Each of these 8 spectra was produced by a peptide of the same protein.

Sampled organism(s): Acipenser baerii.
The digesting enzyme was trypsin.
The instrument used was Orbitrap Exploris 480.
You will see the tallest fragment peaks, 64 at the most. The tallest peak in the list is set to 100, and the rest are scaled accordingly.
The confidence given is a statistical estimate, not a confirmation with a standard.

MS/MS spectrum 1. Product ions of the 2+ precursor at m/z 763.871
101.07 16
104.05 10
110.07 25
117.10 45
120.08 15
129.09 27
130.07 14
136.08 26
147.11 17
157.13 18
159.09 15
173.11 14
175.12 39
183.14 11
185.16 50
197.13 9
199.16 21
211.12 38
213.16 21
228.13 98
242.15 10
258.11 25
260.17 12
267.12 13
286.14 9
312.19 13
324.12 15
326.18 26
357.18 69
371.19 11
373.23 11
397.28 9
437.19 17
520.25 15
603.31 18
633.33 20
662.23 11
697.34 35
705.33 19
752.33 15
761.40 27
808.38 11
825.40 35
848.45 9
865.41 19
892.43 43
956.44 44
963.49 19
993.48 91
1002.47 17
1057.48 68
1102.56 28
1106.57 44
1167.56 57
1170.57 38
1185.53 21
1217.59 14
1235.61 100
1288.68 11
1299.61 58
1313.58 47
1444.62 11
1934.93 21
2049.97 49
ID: VQELTMQLFM(ox)DR
Match probability: 0.99
Assigned peaks:
ion	m/z
y1	175.12
y5	697.34
y6	825.40
y7	956.44
y8	1057.48
y9	1170.57
y10	1299.61
b2	228.13
b3	357.18
y4-CH4SO	520.25
y5-CH4SO	633.33
y6-CH4SO	761.40
y6-NH3	808.38
y7-CH4SO	892.43
y8-CH4SO	993.48
y9-CH4SO	1106.57
y11-H2O++	705.33
QEL internal	371.19
imm. Q	101.07
imm. M	104.05
imm. F	120.08

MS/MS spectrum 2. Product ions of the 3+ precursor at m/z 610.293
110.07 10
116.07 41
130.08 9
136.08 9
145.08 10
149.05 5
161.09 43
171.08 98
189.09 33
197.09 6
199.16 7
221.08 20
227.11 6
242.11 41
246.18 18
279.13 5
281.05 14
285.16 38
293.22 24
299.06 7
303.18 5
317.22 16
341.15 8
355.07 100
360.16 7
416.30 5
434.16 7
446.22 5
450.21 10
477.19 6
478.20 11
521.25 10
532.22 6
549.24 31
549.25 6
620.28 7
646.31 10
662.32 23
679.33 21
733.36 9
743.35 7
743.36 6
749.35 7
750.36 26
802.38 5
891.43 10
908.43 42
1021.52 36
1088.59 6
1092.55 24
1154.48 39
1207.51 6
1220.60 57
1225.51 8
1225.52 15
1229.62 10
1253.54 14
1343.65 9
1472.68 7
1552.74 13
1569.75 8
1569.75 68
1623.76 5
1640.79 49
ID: STAPENHALSAAC(mmts)NVAVK
Match probability: 0.99
Assigned peaks:
ion	m/z
y2	246.18
y3	317.22
y6	679.33
y7	750.36
y9	908.43
y10	1021.52
y11	1092.55
y12	1229.62
y13	1343.65
y15	1569.75
y16	1640.79
b2	189.09
y1-NH3	130.08
y16-NH3	1623.76
b2-H2O	171.08
b3-H2O	242.11
b7-H2O++	360.16
a2	161.09
PEN internal	341.15
PENH internal	478.20
PENHA internal	549.24
PENHAL internal	662.32
imm. H	110.07

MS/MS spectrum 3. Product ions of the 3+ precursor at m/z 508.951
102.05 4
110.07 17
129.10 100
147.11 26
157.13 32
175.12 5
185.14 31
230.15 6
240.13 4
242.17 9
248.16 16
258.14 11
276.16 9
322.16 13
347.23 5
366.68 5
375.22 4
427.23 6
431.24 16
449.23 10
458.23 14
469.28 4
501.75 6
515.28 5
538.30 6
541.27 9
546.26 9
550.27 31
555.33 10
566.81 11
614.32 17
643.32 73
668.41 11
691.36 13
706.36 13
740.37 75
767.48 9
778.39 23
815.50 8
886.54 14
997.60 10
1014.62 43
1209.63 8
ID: IALKPSHSSGATVEK
Match probability: 0.99
Assigned peaks:
ion	m/z
y1	147.11
y2	276.16
y3	375.22
y7	691.36
y8	778.39
y9++	458.23
y10++	501.75
y11++	550.27
y12++	614.32
y1-H2O	129.10
y2-H2O	258.14
y9-H2O++	449.23
y11-H2O++	541.27
y12-H2O	1209.63
b12-H2O++	566.81
a2	157.13
imm. H	110.07
Apparently also in the isolation window: KANQIIVTK (2+), giving y2 248.16, y3 347.23, b6 668.41, b7 767.48, y7 815.50

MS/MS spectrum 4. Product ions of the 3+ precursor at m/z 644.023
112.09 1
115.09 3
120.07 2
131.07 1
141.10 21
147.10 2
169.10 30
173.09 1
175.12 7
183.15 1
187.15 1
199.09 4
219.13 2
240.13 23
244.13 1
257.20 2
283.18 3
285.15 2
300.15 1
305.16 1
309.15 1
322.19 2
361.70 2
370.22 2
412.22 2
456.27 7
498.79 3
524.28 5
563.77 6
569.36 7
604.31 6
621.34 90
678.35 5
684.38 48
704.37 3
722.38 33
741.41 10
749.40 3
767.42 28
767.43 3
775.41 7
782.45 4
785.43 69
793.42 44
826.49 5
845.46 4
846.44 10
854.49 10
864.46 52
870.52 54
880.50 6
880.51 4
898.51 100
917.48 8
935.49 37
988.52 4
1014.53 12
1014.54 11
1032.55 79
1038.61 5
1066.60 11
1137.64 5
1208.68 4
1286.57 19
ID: RWILDTLPAAATPTTFR
Match probability: 0.99
Assigned peaks:
ion	m/z
y1	175.12
y2	322.19
y4	524.28
y5	621.34
y6	722.38
y6++	361.70
y7	793.42
y8	864.46
y9	935.49
y10	1032.55
b3	456.27
b4	569.36
b5	684.38
b6	785.43
b7	898.51
b9	1066.60
b10	1137.64
b11	1208.68
y2-NH3	305.16
y5-NH3	604.31
y6-H2O	704.37
y7-H2O	775.41
y8-H2O	846.44
y9-H2O	917.48
y10-H2O	1014.54
b6-H2O	767.42
b7-H2O	880.51
a7	870.52
a9	1038.61
PA-CO internal	141.10
PA internal	169.10
AT internal	173.09
PAA internal	240.13
AAT internal	244.13
TPT internal	300.15
PAAAT internal	412.22
imm. R-NH3	112.09

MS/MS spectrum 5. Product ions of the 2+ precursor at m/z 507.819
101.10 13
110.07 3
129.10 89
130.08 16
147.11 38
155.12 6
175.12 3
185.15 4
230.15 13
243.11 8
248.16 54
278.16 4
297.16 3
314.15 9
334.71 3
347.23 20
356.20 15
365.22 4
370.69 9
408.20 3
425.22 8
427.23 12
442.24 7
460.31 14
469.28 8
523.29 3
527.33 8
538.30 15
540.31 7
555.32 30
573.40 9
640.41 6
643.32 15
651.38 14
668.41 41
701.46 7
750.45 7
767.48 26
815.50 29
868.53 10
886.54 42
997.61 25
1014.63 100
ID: KANQIIVTK
Match probability: 0.99
Assigned peaks:
ion	m/z
y1	147.11
y2	248.16
y3	347.23
y4	460.31
y5	573.40
y6	701.46
y7	815.50
y8	886.54
b4	442.24
b5	555.32
b5++	278.16
b6	668.41
b6++	334.71
b7	767.48
b8	868.53
y1-H2O	129.10
y2-H2O	230.15
b3-NH3	297.16
b4-NH3	425.22
b5-NH3	538.30
b6-NH3	651.38
b7-NH3	750.45
a5	527.33
a6	640.41
p	1014.63
NQ internal	243.11
ANQI internal	427.23
NQII internal	469.28

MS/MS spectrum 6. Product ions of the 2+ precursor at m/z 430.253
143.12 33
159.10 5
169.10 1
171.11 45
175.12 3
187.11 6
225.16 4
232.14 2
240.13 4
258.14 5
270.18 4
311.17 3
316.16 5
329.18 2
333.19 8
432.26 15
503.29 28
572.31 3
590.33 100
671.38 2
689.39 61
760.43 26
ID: VAVSAVTGR
Match probability: 0.99
Assigned peaks:
ion	m/z
y1	175.12
y2	232.14
y3	333.19
y4	432.26
y5	503.29
y6	590.33
y7	689.39
y8	760.43
b2	171.11
b3	270.18
y3-NH3	316.16
y6-H2O	572.31
y7-H2O	671.38
a2	143.12
VS-H2O internal	169.10
VS internal	187.11
AVS-H2O internal	240.13
AVS internal	258.14
AVSA internal	329.18

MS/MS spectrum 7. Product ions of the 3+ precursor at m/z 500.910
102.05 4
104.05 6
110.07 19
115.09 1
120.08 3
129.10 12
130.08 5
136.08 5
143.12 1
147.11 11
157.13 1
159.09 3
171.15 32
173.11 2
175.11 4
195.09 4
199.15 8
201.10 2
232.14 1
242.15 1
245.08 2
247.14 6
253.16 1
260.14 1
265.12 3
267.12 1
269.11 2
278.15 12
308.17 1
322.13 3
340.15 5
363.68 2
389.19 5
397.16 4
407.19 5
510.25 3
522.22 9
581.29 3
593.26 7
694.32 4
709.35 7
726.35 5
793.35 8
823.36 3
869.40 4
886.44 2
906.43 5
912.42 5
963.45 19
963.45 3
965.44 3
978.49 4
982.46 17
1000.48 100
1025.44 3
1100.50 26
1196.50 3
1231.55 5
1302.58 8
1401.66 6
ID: VVAMHGLAEADEMK
Match probability: 0.99
Assigned peaks:
ion	m/z
y1	147.11
y2	278.15
y3	407.19
y4	522.22
y5	593.26
y7	793.35
y8	906.43
y9	963.45
y10	1100.50
y11	1231.55
y12	1302.58
y13	1401.66
b2	199.15
y2-H2O	260.14
y3-H2O	389.19
a2	171.15
HG internal	195.09
GLA internal	242.15
DE internal	245.08
MH internal	269.11
HGL internal	308.17
AMH internal	340.15
AMHG internal	397.16
imm. E	102.05
imm. M	104.05
imm. H	110.07

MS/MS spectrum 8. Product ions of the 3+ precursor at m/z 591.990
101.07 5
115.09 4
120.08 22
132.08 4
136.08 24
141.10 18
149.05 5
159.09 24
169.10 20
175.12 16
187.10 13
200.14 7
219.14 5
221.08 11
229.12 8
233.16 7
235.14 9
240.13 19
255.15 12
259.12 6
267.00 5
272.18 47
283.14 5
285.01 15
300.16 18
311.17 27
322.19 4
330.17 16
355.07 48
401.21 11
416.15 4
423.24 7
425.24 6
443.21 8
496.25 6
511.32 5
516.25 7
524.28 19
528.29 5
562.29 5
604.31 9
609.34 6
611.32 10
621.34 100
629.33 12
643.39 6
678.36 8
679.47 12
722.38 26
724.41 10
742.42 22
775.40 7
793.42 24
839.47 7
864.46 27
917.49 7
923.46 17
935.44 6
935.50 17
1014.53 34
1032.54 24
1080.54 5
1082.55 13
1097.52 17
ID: WILDTLPAAATPTTFR
Match probability: 0.99
Assigned peaks:
ion	m/z
y1	175.12
y2	322.19
y3	423.24
y4	524.28
y5	621.34
y5++	311.17
y6	722.38
y7	793.42
y8	864.46
y9	935.50
y10	1032.54
b5	629.33
b6	742.42
b7	839.47
y5-NH3	604.31
y9-H2O	917.49
y10-H2O	1014.53
b5-H2O	611.32
b6-H2O	724.41
a2	272.18
PA-CO internal	141.10
PA internal	169.10
LD internal	229.12
PAA internal	240.13
LDT internal	330.17
imm. F	120.08
imm. W	159.09

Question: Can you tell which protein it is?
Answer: Vitellogenin (EOD39_13742, A0A662YPA3, Acipenser ruthenus).